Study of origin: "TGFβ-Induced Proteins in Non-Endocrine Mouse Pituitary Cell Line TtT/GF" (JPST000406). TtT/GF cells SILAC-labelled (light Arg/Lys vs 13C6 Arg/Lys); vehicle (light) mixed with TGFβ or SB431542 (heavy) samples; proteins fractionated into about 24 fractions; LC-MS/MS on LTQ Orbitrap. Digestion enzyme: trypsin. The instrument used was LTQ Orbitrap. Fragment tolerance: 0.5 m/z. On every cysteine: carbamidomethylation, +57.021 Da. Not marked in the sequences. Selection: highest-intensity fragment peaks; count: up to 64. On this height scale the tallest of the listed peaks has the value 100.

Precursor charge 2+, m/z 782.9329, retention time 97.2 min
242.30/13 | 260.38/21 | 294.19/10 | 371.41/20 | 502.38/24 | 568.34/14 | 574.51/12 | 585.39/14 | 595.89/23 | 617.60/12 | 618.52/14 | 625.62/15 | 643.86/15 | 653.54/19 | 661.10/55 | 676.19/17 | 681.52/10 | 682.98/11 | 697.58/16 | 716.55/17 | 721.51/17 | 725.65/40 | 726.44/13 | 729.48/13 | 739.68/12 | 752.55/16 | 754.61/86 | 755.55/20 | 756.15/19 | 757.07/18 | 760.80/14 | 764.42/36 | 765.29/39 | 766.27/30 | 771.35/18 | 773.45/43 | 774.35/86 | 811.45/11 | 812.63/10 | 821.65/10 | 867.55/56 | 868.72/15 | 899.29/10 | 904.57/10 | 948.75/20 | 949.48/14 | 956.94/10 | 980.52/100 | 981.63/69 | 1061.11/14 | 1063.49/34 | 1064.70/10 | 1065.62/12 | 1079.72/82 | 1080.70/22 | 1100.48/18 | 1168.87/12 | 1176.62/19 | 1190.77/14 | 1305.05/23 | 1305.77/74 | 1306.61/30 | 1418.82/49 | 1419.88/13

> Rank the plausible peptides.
{"DELQVLLHDLELK": "99%"}

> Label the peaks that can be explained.
980.52 (y8+); 774.35 (parent-H2O++); 754.61 (y6+); 1079.72 (y9+); 1305.77 (b11+); 981.63 (y8+ 13C); 867.55 (y7+); 661.10 (y11++); 1418.82 (b12+); 725.65 (y12++); 1063.49 (b9+); 1306.61 (b11+ 13C); 502.38 (y4+); 1080.70 (y9+ 13C); 260.38 (y2+); 948.75 (b8+); 755.55 (y6+ 13C); 653.54 (b11++); 1176.62 (b10+); 868.72 (y7+ 13C); 1190.77 (y10-NH3+); 585.39 (b5+); 568.34 (b5-NH3+); 242.30 (y2-H2O+); 1419.88 (b12+ 13C); 617.60 (y5+); 811.45 (b7+); 681.52 (b6-NH3+)